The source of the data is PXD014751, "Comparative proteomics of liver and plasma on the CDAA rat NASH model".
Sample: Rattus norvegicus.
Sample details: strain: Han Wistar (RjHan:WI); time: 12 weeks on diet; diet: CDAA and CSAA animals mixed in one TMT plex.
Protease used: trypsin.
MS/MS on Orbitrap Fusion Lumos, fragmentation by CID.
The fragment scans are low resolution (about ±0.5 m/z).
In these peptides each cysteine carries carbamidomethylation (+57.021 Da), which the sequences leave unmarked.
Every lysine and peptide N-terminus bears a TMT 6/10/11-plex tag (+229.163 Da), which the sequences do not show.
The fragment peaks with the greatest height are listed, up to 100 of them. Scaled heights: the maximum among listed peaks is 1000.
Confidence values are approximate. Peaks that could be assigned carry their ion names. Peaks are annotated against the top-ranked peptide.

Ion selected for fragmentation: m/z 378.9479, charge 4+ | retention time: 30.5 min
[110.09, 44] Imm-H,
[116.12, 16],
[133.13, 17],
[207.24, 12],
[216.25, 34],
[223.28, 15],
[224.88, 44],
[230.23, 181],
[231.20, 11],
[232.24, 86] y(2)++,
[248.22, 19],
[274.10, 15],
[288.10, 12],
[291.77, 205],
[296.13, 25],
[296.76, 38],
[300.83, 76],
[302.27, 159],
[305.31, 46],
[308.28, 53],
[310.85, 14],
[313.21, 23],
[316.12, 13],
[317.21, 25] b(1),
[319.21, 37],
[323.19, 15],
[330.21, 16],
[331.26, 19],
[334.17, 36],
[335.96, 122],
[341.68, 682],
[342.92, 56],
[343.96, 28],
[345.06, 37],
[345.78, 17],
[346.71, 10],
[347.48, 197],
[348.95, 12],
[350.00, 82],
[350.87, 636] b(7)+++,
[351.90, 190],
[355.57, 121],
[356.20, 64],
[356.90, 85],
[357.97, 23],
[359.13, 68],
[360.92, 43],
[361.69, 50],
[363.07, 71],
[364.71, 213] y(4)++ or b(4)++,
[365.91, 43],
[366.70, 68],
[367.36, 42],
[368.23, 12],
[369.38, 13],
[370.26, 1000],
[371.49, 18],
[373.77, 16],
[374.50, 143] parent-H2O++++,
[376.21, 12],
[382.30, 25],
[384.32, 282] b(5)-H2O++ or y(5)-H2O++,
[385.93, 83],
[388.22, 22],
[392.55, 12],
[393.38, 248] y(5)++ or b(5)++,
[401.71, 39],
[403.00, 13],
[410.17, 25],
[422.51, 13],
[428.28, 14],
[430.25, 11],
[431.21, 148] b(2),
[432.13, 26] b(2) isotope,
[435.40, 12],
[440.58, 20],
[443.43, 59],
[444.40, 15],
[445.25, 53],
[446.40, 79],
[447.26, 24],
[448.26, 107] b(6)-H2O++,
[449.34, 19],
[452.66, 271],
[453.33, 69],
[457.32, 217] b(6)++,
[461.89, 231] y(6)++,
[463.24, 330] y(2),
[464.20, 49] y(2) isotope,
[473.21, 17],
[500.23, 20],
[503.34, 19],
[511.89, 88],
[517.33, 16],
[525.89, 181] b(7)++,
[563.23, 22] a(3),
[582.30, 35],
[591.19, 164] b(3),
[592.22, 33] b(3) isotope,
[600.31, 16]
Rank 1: SNCHGQHSK (firm, 99%)
PTMs: only the fixed ones
Matched intensity: 37%
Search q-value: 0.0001
Specificity: one end was not made by the enzyme